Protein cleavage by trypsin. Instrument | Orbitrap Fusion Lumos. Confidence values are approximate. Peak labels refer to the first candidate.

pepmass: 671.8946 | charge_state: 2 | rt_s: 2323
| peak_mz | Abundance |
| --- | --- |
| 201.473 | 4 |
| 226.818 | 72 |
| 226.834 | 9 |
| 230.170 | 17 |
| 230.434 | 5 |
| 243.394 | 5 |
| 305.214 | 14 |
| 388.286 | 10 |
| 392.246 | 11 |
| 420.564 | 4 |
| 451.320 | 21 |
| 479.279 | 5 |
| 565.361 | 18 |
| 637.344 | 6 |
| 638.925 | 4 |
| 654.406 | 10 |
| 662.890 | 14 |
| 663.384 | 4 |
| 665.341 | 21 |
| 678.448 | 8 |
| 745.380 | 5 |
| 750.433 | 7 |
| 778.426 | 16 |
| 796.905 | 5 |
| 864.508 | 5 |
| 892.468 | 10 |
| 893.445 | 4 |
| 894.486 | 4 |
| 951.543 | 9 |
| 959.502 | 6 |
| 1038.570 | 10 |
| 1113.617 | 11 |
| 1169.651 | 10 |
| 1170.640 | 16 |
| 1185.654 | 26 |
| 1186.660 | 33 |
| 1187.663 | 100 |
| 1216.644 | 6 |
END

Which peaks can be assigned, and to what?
{"tag ion": 305.21, "b(1)": 392.25, "y(1)": 451.32, "b(2)": 479.28, "y(2)": 565.36, "a(4)": 637.34, "precursor-H2O^2": 662.89, "precursor-NH3^2": 663.38, "b(4)": 665.34, "y(3)": 678.45, "a(5)": 750.43, "b(5)": 778.43, "y(5)": 864.51, "b(6)": 892.47, "y(6)": 951.54}

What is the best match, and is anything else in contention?
[+304.2071]-SSGEINK[+304.2071], 0.98

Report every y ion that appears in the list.
y1, y2, y3, y5 and y6.